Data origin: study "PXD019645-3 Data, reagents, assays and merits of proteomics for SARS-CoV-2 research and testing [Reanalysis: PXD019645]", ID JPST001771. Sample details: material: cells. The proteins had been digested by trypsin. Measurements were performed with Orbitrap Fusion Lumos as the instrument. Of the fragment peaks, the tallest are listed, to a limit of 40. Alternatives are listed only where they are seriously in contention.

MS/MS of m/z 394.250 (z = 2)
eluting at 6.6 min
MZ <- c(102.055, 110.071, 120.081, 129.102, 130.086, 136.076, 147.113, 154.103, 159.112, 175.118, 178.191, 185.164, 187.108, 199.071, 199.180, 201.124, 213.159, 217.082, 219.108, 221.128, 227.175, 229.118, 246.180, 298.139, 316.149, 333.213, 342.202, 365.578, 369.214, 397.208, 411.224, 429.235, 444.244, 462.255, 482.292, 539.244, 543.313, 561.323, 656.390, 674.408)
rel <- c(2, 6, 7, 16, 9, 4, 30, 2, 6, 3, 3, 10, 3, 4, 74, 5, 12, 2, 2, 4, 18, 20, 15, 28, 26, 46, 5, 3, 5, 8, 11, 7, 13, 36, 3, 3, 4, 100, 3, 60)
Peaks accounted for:
y1 +K: 147.113
y2 +V: 246.180
y3 +S: 333.213
y4 +E: 462.255
y5 +V: 561.323
y6 +L: 674.408
b2 +IL: 227.175
y1-H2O: 129.102
y1-NH3: 130.086
y4-H2O: 444.244
y5-H2O: 543.313
y6-H2O: 656.390
a2: 199.180
internal SV-CO: 159.112
internal LV-CO: 185.164
internal SV: 187.108
internal ES-H2O: 199.071
internal VE-CO: 201.124
internal LV: 213.159
internal ES: 217.082
internal VE: 229.118
internal VES-H2O: 298.139
internal VES: 316.149
internal LVE: 342.202
internal LVES: 429.235
Imm-E: 102.055
Possible identities:
1. ILVESVK [high, 99%]
Monoisotopic mass: 786.4851 Da